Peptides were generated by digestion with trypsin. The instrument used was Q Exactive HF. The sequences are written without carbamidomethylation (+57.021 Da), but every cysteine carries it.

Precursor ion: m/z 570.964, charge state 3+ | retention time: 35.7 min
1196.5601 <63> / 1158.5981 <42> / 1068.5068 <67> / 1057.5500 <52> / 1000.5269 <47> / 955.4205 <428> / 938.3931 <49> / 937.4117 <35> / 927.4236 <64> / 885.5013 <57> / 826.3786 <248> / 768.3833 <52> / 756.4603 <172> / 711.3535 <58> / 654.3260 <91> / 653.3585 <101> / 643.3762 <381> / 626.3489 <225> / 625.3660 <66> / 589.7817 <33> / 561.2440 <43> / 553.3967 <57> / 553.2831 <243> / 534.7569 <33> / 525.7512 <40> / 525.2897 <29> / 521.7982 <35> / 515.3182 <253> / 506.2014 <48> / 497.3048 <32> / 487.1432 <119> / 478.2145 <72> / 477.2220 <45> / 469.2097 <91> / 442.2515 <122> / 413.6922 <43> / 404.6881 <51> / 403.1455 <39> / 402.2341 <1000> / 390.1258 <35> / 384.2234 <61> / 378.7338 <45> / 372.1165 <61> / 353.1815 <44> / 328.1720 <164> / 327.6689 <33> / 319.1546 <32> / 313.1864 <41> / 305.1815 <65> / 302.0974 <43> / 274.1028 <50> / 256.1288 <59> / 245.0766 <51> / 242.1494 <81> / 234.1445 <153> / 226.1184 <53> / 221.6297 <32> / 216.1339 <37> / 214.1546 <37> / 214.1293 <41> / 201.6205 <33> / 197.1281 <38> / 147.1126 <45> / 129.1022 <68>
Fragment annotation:
402.2341,y4+
955.4205,b9+
643.3762,y6+
515.3182,y5+
826.3786,b8+
553.2831,b5+
626.3489,y6-NH3+
756.4603,y7+
328.1720,b3+
234.1445,y2+
654.3260,b6+
469.2097,b9-H2O++
242.1494,internal IQ
478.2145,b9++
129.1022,y1-H2O+
1068.5068,b10+
625.3660,y6-H2O+
305.1815,y3+
927.4236,a9+
1196.5601,b11+
384.2234,y4-H2O+
256.1288,internal PAS
711.3535,b7+
885.5013,y8+
226.1184,internal PQ
1057.5500,y10+
245.0766,internal DE
404.6881,b8-H2O++
274.1028,internal TGD
938.3931,b9-NH3+
1000.5269,y9+
147.1126,y1+
378.7338,y7++
302.0974,internal GDE
413.6922,b8++
1158.5981,y11+
313.1864,y6-H2O++
214.1293,b2+
525.7512,b10-H2O++
403.1455,internal TGDE
216.1339,y2-H2O+
214.1546,internal IQ-CO
937.4117,b9-H2O+
201.6205,y4++
589.7817,b11-H2O++
534.7569,b10++
327.6689,b6++
319.1546,b6-NH3++
497.3048,y5-H2O+
525.2897,a5+
Proposed peptide: GRNPQTGDEIQIPASK (confidence 99%)
PTMs: none
Formula: C71H119N23O26
Monoisotopic mass: 1709.8697 Da
Measured neutral mass: 1709.870 Da
Stretches of unproven order: G1-R2, P4-Q5